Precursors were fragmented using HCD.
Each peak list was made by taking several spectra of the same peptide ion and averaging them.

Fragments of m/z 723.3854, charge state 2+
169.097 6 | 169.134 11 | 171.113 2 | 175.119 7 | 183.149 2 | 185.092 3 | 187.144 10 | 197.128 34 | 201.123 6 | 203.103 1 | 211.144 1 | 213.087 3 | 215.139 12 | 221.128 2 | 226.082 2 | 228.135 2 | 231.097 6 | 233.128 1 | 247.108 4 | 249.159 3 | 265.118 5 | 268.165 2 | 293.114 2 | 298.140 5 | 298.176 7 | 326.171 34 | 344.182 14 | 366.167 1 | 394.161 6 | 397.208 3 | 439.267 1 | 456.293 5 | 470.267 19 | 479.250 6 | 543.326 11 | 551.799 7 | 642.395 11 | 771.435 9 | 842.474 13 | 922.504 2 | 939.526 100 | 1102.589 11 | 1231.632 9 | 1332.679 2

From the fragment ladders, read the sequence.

The precursor ion at m/z 723.3854 carries charge 2+, so its neutral mass is 1444.756 Da.

y series, reading in from the C-terminus, initial value water plus a proton (19.018):
y1 175.119: +156.101 = R
y? 456.293: +281.174 = a gap, left open
y? 543.326: +87.033 = S
y? 642.395: +99.069 = V
y? 771.435: +129.040 = E
y? 842.474: +71.039 = A
y? 939.526: +97.052 = P
y? 1102.589: +163.063 = Y
y? 1231.632: +129.043 = E
y? 1332.679: +101.047 = T
Intact peptide (MH+) less the final y ion: 113.08 = L/I

b series, reading in from the N-terminus, initial value a proton (1.007):
b2 215.139: +214.132 = a gap that may be L/I + T (this step gives no order)
b3 344.182: +129.043 = E

What the steps support is LTEYPAEVS<281.174>R; they leave the rest open. I and L are not distinguished.

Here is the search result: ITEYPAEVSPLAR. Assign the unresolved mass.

281.174 Da is PLA, whose residues add up to 281.174.
Its calculated mass is 1444.756 Da, and the precursor gives 1444.756.

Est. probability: 0.99
Fragment matches: 169.097 -> internal-PA, 175.119 -> y1+, 183.149 -> internal-PL-CO, 185.092 -> internal-SP, 187.144 -> a2+, 197.128 -> b2-H2O+, 203.103 -> internal-TE-CO, 211.144 -> internal-PL, 213.087 -> internal-TE-H2O, 215.139 -> b2+, 231.097 -> internal-TE, 265.118 -> internal-EY-CO, 293.114 -> internal-EY, 298.140 -> internal-PAE, 298.176 -> internal-SPL, 326.171 -> b3-H2O+, 344.182 -> b3+, 394.161 -> internal-TEY, 397.208 -> internal-PAEV, 439.267 -> y4-NH3+, 456.293 -> y4+, 470.267 -> y9++, 543.326 -> y5+, 551.799 -> y10++, 642.395 -> y6+, 771.435 -> y7+, 842.474 -> y8+, 922.504 -> y9-NH3+, 939.526 -> y9+, 1102.589 -> y10+, 1231.632 -> y11+, 1332.679 -> y12+